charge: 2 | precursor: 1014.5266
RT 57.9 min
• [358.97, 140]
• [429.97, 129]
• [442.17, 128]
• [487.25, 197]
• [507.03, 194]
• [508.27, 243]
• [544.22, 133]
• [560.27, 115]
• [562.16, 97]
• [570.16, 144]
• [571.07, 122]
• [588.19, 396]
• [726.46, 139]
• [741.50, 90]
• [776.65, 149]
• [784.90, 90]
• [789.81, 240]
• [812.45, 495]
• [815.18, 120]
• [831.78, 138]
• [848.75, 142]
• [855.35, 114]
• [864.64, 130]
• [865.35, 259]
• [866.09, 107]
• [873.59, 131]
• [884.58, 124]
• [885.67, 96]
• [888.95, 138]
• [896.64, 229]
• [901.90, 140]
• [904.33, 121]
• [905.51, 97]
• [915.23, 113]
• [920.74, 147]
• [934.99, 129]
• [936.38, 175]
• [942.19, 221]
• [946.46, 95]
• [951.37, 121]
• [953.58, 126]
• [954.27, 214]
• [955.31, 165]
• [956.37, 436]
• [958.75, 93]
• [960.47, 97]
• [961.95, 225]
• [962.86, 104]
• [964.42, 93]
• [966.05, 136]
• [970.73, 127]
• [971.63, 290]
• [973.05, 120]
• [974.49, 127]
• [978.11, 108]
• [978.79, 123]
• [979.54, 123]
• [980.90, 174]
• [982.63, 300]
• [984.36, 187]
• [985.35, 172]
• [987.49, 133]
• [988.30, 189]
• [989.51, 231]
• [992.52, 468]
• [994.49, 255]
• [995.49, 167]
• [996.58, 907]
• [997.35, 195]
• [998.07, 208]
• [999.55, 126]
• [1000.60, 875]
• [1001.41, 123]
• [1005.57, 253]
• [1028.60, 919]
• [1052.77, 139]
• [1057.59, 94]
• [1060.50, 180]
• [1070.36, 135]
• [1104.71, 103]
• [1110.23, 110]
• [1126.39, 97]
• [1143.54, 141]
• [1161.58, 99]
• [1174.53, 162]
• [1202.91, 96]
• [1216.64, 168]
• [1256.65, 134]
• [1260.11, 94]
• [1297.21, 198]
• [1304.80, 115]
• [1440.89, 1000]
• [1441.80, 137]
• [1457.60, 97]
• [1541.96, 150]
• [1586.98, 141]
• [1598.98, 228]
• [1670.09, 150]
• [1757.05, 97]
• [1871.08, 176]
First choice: [+229.1629]-EAGTPSLDSEAK[+42.0106]EVAPR
Confidence: 99%
PTMs: a TMT 6/10/11-plex tag on the N-terminus and acetylation on K12
Elemental formula: C83[13C]4H143N22[15N]O32
Theoretical neutral mass: 2027.0374 Da
Bond coverage: 12 of 16
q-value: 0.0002
Organism: Homo sapiens
Measured neutral mass: 2027.039 Da
Assignments: y4 = 442.17, b3 = 487.25, b4 = 588.19, y6 = 741.50, y7 = 812.45, b8-H2O = 982.63, b8 = 1000.60, b8 isotope = 1001.41, prec-H2O 2+ = 1005.57, y9 = 1028.60, y10 = 1143.54, b10 = 1216.64, y11 = 1256.65, y13 = 1440.89, y13 isotope = 1441.80, b12 = 1457.60, y14 = 1541.96, b13 = 1586.98, y15 = 1598.98, y16 = 1670.09, b15 = 1757.05

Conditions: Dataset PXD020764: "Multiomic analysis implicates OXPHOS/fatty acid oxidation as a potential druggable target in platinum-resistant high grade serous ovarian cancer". Species: Homo sapiens. Recorded for this sample: material: cells; health: high grade serous ovarian cancer; extract: acetyl-lysine peptide enrichment (acetylome); multiplexed conditions: cell line pairs (platinum-sensitive and resistant), carboplatin 8 h, 24 h or vehicle, plus bridge channel. The enzyme used for digestion was trypsin. Acquired on Orbitrap Fusion with CID. The fragment scans are low resolution (about ±0.5 m/z).